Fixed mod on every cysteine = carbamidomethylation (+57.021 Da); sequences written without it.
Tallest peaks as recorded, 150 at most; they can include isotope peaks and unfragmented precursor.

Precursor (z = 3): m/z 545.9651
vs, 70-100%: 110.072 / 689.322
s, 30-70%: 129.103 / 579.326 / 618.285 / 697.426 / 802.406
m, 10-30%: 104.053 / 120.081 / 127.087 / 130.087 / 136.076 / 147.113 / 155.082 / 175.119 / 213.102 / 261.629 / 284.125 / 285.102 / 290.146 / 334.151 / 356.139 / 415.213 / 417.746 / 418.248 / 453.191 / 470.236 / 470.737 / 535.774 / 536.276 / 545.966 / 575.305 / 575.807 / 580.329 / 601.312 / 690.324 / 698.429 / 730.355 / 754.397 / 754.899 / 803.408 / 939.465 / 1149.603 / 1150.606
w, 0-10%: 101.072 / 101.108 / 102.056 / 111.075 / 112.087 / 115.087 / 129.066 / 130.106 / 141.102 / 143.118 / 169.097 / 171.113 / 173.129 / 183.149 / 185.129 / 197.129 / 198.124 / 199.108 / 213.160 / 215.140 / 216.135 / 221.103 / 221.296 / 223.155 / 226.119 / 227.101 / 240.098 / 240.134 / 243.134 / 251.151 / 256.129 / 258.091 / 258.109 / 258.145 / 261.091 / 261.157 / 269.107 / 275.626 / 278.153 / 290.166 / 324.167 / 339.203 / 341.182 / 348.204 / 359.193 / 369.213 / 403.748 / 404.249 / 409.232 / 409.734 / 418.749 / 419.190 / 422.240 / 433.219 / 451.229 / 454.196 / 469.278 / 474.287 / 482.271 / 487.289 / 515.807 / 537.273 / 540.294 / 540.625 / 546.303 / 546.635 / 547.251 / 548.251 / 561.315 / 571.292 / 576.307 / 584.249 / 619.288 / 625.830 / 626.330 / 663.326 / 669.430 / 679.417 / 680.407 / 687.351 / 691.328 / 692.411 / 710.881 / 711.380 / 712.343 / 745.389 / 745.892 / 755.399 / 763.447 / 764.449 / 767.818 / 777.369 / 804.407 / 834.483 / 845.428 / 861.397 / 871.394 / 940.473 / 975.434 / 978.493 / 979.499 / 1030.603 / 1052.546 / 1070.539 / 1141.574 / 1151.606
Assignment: KSGLTPLHLAAQEDR (secure)
Modified residues: none
Formula: C70H118N22O23
Intensity explained: 56%
Taxon: Homo sapiens
Marked peaks: 101.072: imm. Q; 101.108: a1; 102.056: imm. E; 110.072: imm. H; 111.075: imm. H 13C; 112.087: imm. R-NH3; 143.118: internal GL-CO; 171.113: internal GL; 175.119: y1; 185.129: internal LA; 197.129: internal LT-H2O; 198.124: b2-H2O; 199.108: b2-NH3; 215.140: internal LT; 216.135: b2; 223.155: internal LH-CO; 240.098: internal QE-H2O; 240.134: internal SGL-H2O; 251.151: internal LH; 256.129: b3-NH3; 258.109: internal QE; 258.145: internal SGL; 290.146: y2; 348.204: internal PLH; 359.193: internal SGLT; 369.213: b4-NH3; 409.232: b8-NH3++; 409.734: b8-NH3++ 13C; 417.746: b8++; 418.248: b8++ 13C; 418.749: b8++ 13C2; 419.190: y3; 469.278: b5-H2O; 470.236: y8++; 470.737: y8++ 13C; 474.287: b9++; 487.289: b5; 540.294: p-NH3+++; 540.625: p-NH3+++ 13C; 545.966: p+++; 546.303: p+++ 13C; 546.635: p+++ 13C2; 575.305: y10++; 575.807: y10++ 13C; 576.307: y10++ 13C2; 618.285: y5; 619.288: y5 13C; 625.830: y11++; 626.330: y11++ 13C; 669.430: a7; 679.417: b7-H2O; 689.322: y6; 690.324: y6 13C; 691.328: y6 13C2; 697.426: b7; 698.429: b7 13C; 710.881: y13++; 711.380: y13++ 13C; 745.389: y14-H2O++; 745.892: y14-H2O++ 13C; 754.397: y14++; 754.899: y14++ 13C; 755.399: y14++ 13C2; 802.406: y7; 803.408: y7 13C; 804.407: y7 13C2; 834.483: b8; 939.465: y8; 940.473: y8 13C; 1052.546: y9; 1149.603: y10; 1150.606: y10 13C; 1151.606: y10 13C2
Another precursor seems to contribute: M[+15.9949]HAPPINMESVHMK/3 at m/z 546.59, with 147.113: y1; 278.153: y2; 285.102: b2; 356.139: b3; 415.213: y3; 453.191: b4; 601.312: y5; 663.326: b6; 730.355: y6; 777.369: b7; 861.397: y7; 975.434: y8

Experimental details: The specimen is from Homo sapiens. Experimental condition: material: bladder tissue; method: LC-MS/MS, Q Exactive HF. Which fragmentation method? HCD.